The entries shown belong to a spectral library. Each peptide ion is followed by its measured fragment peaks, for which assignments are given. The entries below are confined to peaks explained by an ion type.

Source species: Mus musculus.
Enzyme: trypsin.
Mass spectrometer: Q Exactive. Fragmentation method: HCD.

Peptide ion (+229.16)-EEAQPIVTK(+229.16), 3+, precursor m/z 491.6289
897.487 3 b6
786.527 8 y5
784.401 2 b5
689.475 9 y4
687.350 100 b4
670.324 6 b4-NH3
659.355 24 a4
576.391 82 y3
559.292 59 b3
558.381 3 y3-H2O
541.280 3 b3-H2O
531.293 9 a3
488.255 51 b2
477.323 71 y2
460.260 8 a2
376.275 43 y1
359.212 13 b1
331.218 4 a1
230.170 39 intact tag
211.144 15 internal PI
183.149 71 internal PI-CO
102.055 2 E immonium
101.071 18 Q immonium
Estimated probability: 0.99

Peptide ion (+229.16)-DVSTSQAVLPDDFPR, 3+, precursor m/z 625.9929
1029.534 9 y9
1017.538 8 b8
958.497 15 y8
918.471 56 b7
890.476 6 a7
859.429 27 y7
847.434 51 b6
829.422 11 b6-H2O
819.439 10 a6
746.345 97 y6
719.375 26 b5
701.365 37 b5-H2O
691.381 7 a5
649.293 26 y5
632.344 49 b4
614.333 29 b4-H2O
604.349 7 a4
534.266 52 y4
531.297 42 b3
513.286 27 b3-H2O
475.182 11 internal PDDF
444.265 38 b2
419.239 100 y3
416.270 8 a2
402.212 8 y3-NH3
373.676 21 y6^2
345.196 25 b1
328.113 38 internal PDD
272.171 30 y2
255.145 50 y2-NH3
230.170 18 intact tag
216.097 23 internal SQ
213.086 10 internal PD
198.087 14 internal SQ-H2O
185.092 8 internal PD-CO
175.119 38 y1
171.112 7 internal AV
158.092 7 y1-NH3
143.118 8 internal AV-CO
120.081 7 F immonium
112.087 7 R-NH3 immonium
101.071 35 Q immonium
Estimated probability: 0.99